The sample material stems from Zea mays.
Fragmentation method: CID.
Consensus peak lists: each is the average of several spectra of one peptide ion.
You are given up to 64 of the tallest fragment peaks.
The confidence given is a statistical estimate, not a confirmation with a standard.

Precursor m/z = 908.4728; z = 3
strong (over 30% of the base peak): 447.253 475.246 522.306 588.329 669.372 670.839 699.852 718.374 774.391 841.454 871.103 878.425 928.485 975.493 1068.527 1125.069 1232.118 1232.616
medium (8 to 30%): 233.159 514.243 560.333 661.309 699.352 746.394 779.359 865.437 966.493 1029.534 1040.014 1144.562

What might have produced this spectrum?
IFN(+0.98)VLGEPIDNLGPVDTSATFPIHR (confident, 99%)

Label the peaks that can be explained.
{"233.16": "a2", "447.25": "a4", "475.25": "b4", "522.31": "y4", "560.33": "a5", "588.33": "b5", "669.37": "y5", "670.84": "y12++", "699.35": "y13++", "699.85": "y13++ M+1", "746.39": "a7", "774.39": "b7", "841.45": "y7", "928.49": "y8", "975.49": "y18++", "1029.53": "y9", "1040.01": "y19++", "1068.53": "y20++", "1125.07": "y21++", "1144.56": "y10", "1232.12": "y23++", "1232.62": "y23++ M+1"}